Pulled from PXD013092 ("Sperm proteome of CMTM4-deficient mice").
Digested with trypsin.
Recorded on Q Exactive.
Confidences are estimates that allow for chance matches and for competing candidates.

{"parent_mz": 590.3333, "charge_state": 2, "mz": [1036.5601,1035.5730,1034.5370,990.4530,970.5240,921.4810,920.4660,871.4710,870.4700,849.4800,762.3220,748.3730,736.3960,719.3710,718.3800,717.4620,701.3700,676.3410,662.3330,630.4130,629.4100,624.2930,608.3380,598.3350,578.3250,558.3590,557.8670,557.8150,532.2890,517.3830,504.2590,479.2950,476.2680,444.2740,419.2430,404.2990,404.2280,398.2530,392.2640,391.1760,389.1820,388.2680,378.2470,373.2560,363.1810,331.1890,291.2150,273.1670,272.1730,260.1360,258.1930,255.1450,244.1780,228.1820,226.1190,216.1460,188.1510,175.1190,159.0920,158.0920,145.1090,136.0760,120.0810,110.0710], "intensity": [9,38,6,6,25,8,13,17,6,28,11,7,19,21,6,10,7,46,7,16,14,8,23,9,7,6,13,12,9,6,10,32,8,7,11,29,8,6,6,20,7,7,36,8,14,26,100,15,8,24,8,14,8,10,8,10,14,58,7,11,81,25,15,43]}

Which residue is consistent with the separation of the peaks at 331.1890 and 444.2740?
Observed difference: 113.0850. Matching residue: leucine or isoleucine (L/I). Residue mass: 113.0841.

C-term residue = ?
Lysine, written K.

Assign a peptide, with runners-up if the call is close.
#1 (itraq4)-WLQETSK(itraq4) - very strong

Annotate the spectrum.
291.2150  y1
378.2470  y2
479.2950  y3
608.3380  y4
736.3960  y5
849.4800  y6
331.1890  b1
444.2740  b2
701.3700  b4
718.3800  y5-H2O
719.3710  y5-NH3
159.0920  imm W
145.1090  whole tag

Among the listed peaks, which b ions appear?
b1, b2 and b4.

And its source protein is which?
Host cell factor 1 (Hcfc1, Q61191), residues 2009 to 2015.